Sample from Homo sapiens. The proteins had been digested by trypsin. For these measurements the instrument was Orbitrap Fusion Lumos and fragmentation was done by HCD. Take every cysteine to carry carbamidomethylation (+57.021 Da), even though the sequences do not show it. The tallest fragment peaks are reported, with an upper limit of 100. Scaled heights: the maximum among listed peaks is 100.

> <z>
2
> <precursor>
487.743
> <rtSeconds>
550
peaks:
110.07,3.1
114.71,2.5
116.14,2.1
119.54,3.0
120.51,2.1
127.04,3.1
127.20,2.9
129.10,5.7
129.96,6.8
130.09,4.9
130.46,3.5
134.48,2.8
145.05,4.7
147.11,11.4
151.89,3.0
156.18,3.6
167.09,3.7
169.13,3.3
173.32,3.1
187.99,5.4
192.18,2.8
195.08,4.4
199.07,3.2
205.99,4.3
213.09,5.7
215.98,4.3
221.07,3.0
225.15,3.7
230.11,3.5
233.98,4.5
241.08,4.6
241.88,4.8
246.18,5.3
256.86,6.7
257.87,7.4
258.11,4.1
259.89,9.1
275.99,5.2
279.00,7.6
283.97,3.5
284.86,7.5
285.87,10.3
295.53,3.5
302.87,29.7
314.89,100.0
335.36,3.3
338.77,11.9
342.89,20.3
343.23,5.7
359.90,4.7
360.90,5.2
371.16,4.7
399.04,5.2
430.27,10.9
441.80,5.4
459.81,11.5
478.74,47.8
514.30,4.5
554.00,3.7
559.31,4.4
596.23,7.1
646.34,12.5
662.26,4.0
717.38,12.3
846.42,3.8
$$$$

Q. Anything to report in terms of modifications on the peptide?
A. Negative.

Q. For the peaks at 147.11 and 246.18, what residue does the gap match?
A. The gap comes to 99.07. The residue that fits is valine (V), residue mass 99.07.

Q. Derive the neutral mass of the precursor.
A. Result 973.471 Da; calc: (m/z − 1.00728) × 2.

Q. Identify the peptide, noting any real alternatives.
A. {"QEASESPVK": 0.99}

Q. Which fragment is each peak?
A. prec-H2O 2+ 478.74; y6 646.34; y7 717.38; y1 147.11; y4 430.27; y1-H2O 129.10; y3 343.23; y2 246.18; y1-NH3 130.09; b2-NH3 241.08; y5 559.31; b2 258.11; y8 846.42; a2 230.11

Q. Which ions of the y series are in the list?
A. y1, y2, y3, y4, y5, y6, y7 and y8.